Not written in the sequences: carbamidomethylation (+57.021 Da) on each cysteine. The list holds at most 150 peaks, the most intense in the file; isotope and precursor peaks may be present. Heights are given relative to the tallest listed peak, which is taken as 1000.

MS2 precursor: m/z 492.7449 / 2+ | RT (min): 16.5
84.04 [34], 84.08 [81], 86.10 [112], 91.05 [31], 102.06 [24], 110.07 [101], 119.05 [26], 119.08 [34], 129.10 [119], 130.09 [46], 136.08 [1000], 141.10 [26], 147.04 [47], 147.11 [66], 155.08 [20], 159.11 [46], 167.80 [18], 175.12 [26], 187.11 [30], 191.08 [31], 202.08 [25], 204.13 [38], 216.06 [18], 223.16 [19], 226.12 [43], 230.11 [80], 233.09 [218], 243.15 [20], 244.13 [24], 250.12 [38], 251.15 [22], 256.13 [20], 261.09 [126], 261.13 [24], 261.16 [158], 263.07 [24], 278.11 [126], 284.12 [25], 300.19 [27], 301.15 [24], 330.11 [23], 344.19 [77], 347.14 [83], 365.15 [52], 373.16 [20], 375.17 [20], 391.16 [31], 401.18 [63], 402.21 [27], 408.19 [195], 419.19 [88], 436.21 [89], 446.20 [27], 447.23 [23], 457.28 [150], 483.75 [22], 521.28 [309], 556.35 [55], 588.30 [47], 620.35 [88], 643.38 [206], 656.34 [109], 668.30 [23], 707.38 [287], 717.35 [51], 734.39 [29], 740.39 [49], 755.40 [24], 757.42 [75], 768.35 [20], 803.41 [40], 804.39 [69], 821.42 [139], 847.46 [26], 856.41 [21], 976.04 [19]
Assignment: YNSVIM(ox)NK (0.99)
Mods: oxidation on M6; Theoretical neutral mass: 983.4746 Da; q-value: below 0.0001; Precursor neutral mass: 983.475 Da; Stretches of unproven order: none
Explained peaks:
- 136.08: immonium Y
- 521.28: y(4)
- 707.38: y(6)
- 643.38: y(6)-CH4SO
- 408.19: y(3)
- 261.16: y(2)
- 457.28: y(4)-CH4SO
- 821.42: y(7)
- 278.11: b(2)
- 261.09: b(2)-NH3
- 129.10: y(1)-H2O
- 86.10: immonium L/I
- 620.35: y(5)
- 347.14: b(3)-H2O
- 84.08: immonium K-NH3
- 344.19: y(3)-CH4SO
- 757.42: y(7)-CH4SO
- 804.39: y(7)-NH3
- 147.11: y(1)
- 556.35: y(5)-CH4SO
- 365.15: b(3)
- 130.09: y(1)-NH3
- 159.11: internal SV-CO
- 803.41: y(7)-H2O
- 250.12: a(2)
- 391.16: y(3)-NH3
- 187.11: internal SV
- 300.19: internal SVI
- 402.21: y(7)-H2O++
- 446.20: b(4)-H2O
- 202.08: internal NS
- 244.13: y(2)-NH3
- 261.13: internal IM(ox)
- 301.15: internal NSV
- 447.23: internal SVIM(ox)
- 375.17: internal IM(ox)N
- 243.15: y(2)-H2O

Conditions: Origin (species): Toxoplasma gondii ME49. Experimental condition: strain: ME49; extract: in-gel tryptic digest. Digestion protease: trypsin. The instrument used was Orbitrap Eclipse.